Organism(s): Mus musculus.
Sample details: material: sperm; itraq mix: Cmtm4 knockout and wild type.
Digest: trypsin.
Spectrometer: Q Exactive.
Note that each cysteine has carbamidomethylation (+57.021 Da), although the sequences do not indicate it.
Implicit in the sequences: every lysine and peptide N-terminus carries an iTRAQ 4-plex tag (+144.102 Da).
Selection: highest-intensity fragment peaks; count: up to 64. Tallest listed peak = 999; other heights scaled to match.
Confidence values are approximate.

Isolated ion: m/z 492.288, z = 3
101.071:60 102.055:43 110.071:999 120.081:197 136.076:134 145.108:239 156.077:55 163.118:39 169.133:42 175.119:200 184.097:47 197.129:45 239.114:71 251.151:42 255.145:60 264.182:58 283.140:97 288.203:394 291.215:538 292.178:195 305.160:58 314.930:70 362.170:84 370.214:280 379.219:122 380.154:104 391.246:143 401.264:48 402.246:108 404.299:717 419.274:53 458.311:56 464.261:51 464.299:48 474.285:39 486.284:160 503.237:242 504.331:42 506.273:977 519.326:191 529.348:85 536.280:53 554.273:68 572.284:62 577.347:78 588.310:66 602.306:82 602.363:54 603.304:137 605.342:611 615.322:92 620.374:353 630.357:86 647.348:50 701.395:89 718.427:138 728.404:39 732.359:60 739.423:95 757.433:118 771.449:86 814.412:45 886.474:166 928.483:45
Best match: FVDVIHTDIK (99%)
Elemental formula: C63[13C]6H111N15[15N]2O18
Matched intensity: 65%
Backbone bonds with an ion: 9 of 9
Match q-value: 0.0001
Taxon: Mus musculus
Measured neutral mass: 1473.842 Da
Residues the ladder does not order: none
Explained peaks:
H immonium	110.071
F immonium	120.081
whole tag	145.108
internal HT	239.114
internal IH	251.151
a1	264.182
y1	291.215
b1	292.178
y5-H2O^2	370.214
y5^2	379.219
b2	391.246
y2	404.299
precursor-H2O^3	486.284
b3	506.273
y3	519.326
b8^2	536.280
a4	577.347
y4-H2O	602.363
b4	605.342
y4	620.374
b5	718.427
y5-H2O	739.423
y5	757.433